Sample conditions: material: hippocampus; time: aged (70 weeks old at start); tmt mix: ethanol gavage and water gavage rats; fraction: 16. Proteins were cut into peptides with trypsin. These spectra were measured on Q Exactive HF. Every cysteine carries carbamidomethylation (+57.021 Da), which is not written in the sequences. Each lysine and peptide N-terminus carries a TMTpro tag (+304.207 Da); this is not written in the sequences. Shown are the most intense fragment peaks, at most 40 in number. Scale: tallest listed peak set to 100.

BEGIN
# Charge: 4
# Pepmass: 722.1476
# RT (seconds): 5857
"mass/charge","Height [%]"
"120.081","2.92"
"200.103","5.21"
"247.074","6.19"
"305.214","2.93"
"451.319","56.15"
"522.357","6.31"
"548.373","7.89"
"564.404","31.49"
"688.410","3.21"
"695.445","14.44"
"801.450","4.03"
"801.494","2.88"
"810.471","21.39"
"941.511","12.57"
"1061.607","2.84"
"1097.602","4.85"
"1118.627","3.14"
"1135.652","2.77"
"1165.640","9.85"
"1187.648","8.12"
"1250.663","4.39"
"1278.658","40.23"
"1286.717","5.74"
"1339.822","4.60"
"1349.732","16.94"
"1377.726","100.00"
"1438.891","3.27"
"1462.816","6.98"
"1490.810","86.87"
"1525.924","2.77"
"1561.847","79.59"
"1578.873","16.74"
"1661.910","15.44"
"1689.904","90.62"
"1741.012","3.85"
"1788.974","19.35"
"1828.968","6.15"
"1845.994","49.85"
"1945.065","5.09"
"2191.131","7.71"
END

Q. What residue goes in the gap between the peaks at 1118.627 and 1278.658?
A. Peak-to-peak difference 160.031; matches cysteine (C) with carbamidomethylation, residue mass 160.031.

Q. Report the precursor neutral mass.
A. The expression (m/z − 1.00728) × 4 evaluates to 2884.561 Da.

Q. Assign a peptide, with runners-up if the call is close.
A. {"QRPDLFGCVIAQVGVMDMLK": "99%"}

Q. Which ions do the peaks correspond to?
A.
ion	m/z
imm F	120.081
int AQ	200.103
int MD	247.074
whole tag	305.214
y1	451.319
y2	564.404
y3	695.445
b4	801.450
y4	810.471
y5	941.511
b6	1061.607
y7	1097.602
b7	1118.627
a8	1250.663
b8	1278.658
a9	1349.732
b9	1377.726
a10	1462.816
b10	1490.810
b11	1561.847
a12	1661.910
b12	1689.904
b13	1788.974
b14-NH3	1828.968
b14	1845.994
b15	1945.065
b17	2191.131

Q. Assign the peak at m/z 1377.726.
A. m/z 1377.726 is labelled b9, which refers to the first 9 residues (QRPDLFGCV), charge 1+.

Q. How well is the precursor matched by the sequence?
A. The error is -0.3 ppm, given a calculated m/z of 722.1478.

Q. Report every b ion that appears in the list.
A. b4, b6, b7, b8, b9, b10, b11, b12, b13, b14, b15 and b17.